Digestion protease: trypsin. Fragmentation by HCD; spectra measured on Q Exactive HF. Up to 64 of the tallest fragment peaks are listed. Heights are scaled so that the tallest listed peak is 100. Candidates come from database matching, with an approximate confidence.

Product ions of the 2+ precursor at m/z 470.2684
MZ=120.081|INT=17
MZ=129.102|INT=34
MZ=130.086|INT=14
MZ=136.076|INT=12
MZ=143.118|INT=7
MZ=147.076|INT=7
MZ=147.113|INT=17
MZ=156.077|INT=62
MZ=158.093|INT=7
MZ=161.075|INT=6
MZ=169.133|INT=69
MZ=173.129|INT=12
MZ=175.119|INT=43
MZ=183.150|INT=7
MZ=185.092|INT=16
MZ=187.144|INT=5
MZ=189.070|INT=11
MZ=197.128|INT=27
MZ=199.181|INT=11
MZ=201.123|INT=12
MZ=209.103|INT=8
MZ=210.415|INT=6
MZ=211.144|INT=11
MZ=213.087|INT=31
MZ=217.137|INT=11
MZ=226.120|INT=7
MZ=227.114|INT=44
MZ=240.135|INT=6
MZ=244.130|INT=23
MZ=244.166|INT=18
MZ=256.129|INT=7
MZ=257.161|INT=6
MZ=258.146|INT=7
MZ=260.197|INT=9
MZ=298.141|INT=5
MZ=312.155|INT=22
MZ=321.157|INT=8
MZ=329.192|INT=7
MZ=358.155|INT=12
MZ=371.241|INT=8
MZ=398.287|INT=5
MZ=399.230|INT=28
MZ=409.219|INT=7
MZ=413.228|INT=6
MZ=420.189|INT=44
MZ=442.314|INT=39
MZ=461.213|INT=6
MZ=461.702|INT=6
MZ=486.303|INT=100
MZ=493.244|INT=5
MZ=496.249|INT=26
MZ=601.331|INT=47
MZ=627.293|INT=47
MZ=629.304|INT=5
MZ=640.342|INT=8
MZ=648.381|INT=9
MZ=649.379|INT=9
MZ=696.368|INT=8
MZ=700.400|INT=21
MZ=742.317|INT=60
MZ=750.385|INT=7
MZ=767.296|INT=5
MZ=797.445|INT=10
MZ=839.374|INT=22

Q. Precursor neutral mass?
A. Take the m/z, subtract 1.00728, multiply what remains by 2, and you get 938.522 Da.

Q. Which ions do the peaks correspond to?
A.
175.119  y1
486.303  y4
601.331  y5
700.400  y6
797.445  y7
399.230  y7 2+
240.135  b3
158.093  y1-NH3
371.241  y3-H2O
312.155  int PVD

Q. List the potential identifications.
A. AAPVDPTLR
Probability: 0.99

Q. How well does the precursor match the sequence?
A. The calculated m/z comes out at 470.2665, for an error of +4.0 ppm.